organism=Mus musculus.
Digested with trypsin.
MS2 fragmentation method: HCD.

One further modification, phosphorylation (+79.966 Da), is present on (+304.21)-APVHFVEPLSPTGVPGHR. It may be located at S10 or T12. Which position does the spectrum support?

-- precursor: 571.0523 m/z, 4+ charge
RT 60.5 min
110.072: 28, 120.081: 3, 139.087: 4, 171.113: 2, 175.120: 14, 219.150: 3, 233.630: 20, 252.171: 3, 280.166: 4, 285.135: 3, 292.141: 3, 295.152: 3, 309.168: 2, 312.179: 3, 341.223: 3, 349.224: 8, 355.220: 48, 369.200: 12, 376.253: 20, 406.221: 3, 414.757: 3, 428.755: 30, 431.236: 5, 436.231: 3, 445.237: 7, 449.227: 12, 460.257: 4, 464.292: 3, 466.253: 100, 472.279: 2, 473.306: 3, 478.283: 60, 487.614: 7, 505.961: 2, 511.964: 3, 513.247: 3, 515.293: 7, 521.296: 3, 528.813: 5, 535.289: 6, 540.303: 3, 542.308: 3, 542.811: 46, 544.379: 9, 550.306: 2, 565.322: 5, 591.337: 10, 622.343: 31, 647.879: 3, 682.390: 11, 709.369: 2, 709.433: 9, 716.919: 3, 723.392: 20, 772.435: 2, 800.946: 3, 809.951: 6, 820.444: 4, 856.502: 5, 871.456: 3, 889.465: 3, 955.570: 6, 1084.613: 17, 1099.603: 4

Fits S10, not T12: y7 at 723.392 and y8 at 820.444. The location is S10: (+304.21)-APVHFVEPLS(+79.97)PTGVPGHR.

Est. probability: 0.99
Fragment ions: [(466.253, "y4"), (355.220, "b4^2"), (542.811, "b7^2"), (622.343, "y6"), (428.755, "b5^2"), (110.072, "immonium H"), (376.253, "b1"), (233.630, "y4^2"), (723.392, "y7"), (1084.613, "b7"), (175.120, "y1"), (369.200, "y3"), (449.227, "y4-17"), (682.390, "b10-98^2"), (591.337, "b8^2"), (544.379, "a3"), (709.433, "b4"), (445.237, "y9-98^2"), (809.951, "b13-98^2"), (955.570, "b6"), (856.502, "b5"), (565.322, "y5"), (1099.603, "y11-98"), (820.444, "y8"), (312.179, "y2"), (292.141, "int PGH"), (513.247, "int HFVE"), (473.306, "b2"), (647.879, "b9^2"), (285.135, "int HF"), (120.081, "immonium F"), (295.152, "y2-17"), (889.465, "y9-98"), (550.306, "y11-98^2"), (709.369, "int PVHFVE")]